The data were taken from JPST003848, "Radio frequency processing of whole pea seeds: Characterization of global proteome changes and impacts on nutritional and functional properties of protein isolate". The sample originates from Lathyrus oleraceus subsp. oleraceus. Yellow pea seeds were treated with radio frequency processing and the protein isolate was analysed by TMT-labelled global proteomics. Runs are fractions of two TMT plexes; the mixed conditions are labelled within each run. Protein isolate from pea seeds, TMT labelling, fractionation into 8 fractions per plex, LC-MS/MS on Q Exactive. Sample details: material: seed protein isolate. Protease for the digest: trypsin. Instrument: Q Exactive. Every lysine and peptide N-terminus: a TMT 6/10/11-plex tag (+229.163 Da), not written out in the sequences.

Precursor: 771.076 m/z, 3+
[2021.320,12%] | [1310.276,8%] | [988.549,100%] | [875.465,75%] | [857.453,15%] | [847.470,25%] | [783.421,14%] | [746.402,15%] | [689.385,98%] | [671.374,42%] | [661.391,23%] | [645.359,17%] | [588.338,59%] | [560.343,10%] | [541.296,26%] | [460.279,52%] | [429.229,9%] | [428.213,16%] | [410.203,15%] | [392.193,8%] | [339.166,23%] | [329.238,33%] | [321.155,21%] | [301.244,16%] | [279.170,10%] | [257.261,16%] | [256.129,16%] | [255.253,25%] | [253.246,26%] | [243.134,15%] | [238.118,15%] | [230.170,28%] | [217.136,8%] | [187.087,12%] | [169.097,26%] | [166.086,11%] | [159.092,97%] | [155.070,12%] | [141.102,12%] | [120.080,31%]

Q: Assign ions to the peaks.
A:
* 120.080 = Imm-F
* 141.102 = internal PA-CO
* 159.092 = Imm-W
* 166.086 = y1
* 169.097 = internal PA
* 230.170 = whole tag
* 238.118 = internal PAS-H2O
* 243.134 = internal LE
* 256.129 = internal PAS
* 279.170 = y2
* 301.244 = a1
* 329.238 = b1
* 428.213 = internal PASTA
* 460.279 = b2
* 541.296 = internal PASTAL
* 560.343 = a3
* 588.338 = b3
* 661.391 = a4
* 671.374 = b4-H2O
* 689.385 = b4
* 847.470 = a5
* 857.453 = b5-H2O
* 875.465 = b5
* 988.549 = b6

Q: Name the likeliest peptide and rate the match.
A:
1. VMQTWLPASTALLEMMIF [99%]

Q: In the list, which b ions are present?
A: b1, b2, b3, b4, b5 and b6.